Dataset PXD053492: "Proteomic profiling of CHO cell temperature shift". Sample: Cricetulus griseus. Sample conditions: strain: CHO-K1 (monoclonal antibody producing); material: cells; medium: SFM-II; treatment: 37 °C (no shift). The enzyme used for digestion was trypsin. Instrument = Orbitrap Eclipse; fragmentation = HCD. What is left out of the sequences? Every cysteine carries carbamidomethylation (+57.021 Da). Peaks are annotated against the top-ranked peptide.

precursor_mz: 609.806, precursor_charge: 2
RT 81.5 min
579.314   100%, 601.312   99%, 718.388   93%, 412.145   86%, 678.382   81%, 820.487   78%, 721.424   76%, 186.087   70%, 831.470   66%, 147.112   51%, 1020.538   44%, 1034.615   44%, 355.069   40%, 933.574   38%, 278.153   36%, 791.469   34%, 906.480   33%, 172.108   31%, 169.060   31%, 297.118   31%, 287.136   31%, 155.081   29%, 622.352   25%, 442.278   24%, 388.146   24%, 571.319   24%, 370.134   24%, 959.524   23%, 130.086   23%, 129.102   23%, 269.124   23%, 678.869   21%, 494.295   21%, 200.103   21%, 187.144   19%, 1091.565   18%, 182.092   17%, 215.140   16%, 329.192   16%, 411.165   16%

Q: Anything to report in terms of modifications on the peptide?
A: No reportable modification.

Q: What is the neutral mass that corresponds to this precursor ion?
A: In daltons, 1217.597, from (m/z − 1.00728) × 2.

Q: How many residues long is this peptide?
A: 12 residues in total.

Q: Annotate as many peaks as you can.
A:
* 329.192 = y3 +GPR
* 442.278 = y4 +L
* 571.319 = y5 +E
* 718.388 = y6 +F
* 831.470 = y7 +I
* 959.524 = y9 +GA
* 388.146 = b5
* 370.134 = b5-18

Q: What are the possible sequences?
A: GSDGAIFELGPR
Match probability: 99%
Likely co-fragmented peptide: GQTLVVQFTVK [z=2] - y1 147.112, b2 186.087, b3 287.136, y4 494.295, y5 622.352, y6 721.424, y7 820.487, y8 933.574